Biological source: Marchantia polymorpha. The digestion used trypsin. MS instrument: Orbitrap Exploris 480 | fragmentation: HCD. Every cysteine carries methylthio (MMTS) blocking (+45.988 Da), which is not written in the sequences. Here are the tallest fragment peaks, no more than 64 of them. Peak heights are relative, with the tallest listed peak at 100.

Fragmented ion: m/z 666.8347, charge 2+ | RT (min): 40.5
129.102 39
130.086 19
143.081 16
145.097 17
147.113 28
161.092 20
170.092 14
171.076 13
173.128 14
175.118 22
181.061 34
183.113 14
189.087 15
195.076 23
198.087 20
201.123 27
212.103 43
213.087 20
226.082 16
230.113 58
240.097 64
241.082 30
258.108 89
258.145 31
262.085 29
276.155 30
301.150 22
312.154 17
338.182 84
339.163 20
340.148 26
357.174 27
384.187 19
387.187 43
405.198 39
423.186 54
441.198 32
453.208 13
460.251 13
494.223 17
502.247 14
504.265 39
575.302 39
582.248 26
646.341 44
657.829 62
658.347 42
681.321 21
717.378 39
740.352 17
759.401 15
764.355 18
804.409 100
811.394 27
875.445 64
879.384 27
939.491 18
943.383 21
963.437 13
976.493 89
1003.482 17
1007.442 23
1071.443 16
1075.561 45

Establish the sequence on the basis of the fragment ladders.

The neutral mass is 1331.655 Da for the 2+ precursor at m/z 666.8347.

y series, reading in from the C-terminus, initial value water plus a proton (19.018):
y1 147.113: +128.095 = K
y2 276.155: +129.042 = E
y3 405.198: +129.043 = E
y4 504.265: +99.067 = V
y5 575.302: +71.037 = A
y6 646.341: +71.039 = A
y7 717.378: +71.037 = A
y8 804.409: +87.031 = S
y9 875.445: +71.036 = A
y10 976.493: +101.048 = T
y11 1075.561: +99.068 = V
Whole peptide (MH+) minus the last y ion: 257.10 = possibly A + W, or E + Q (order not shown)

b-ion series, N-terminus onward, starting at 1.007 (a proton):
b2 258.108: +257.101 = possibly A + W, or E + Q (order not shown)
b3 357.174: +99.066 = V

Partial sequence: <gap 257.101>VTASAAAVEEK.

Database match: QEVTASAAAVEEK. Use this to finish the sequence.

QE accounts for the 257.101 gap (calc. 257.101).
Calculated mass 1331.657 Da; observed 1331.655 Da.

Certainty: secure
Peak labels:
147.113	y1
276.155	y2
405.198	y3
504.265	y4
575.302	y5
646.341	y6
717.378	y7
804.409	y8
875.445	y9
976.493	y10
1075.561	y11
258.108	b2
357.174	b3
129.102	y1-H2O
130.086	y1-NH3
258.145	y2-H2O
387.187	y3-H2O
240.097	b2-H2O
241.082	b2-NH3
339.163	b3-H2O
340.148	b3-NH3
441.198	b4-NH3
740.352	b8-H2O
811.394	b9-H2O
230.113	a2
657.829	prec-H2O++
143.081	internal AA
173.128	internal VT-CO
183.113	internal VT-H2O
201.123	internal VT
301.150	internal ASAA